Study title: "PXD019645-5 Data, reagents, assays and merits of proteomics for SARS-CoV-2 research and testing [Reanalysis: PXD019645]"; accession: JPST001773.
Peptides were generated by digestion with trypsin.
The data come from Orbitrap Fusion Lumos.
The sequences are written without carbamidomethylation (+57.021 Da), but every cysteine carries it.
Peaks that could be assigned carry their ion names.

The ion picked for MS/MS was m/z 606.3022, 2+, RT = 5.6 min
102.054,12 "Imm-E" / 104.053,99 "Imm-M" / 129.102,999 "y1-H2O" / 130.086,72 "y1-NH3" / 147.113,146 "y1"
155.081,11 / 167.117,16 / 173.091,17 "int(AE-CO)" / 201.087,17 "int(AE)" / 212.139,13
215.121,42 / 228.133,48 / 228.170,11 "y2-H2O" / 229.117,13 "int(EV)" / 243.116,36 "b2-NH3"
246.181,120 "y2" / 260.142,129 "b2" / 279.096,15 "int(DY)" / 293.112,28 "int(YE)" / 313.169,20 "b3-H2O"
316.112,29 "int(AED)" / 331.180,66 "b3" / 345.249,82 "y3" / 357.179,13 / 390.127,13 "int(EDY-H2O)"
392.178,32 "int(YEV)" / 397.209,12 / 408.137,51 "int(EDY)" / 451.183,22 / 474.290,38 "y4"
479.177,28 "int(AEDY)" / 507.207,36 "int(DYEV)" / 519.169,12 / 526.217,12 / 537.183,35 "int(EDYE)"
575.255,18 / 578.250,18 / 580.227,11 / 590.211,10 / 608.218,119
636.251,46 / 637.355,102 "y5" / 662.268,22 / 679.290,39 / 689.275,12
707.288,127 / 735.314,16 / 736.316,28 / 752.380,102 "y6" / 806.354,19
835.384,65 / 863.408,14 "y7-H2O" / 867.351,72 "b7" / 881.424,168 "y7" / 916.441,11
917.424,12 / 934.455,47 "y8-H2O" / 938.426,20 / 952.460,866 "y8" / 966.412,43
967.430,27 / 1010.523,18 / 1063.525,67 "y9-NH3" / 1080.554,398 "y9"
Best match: MKAEDYEVVK
How sure: almost certain, 99%
Other contenders: nothing close
Molecular formula: C53H86N12O18S; Calculated monoisotopic mass: 1210.5904 Da; Mass error: -0.4 ppm; Explained intensity: 82%; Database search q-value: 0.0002; Precursor neutral mass: 1210.590 Da; Residues the ladder does not order: none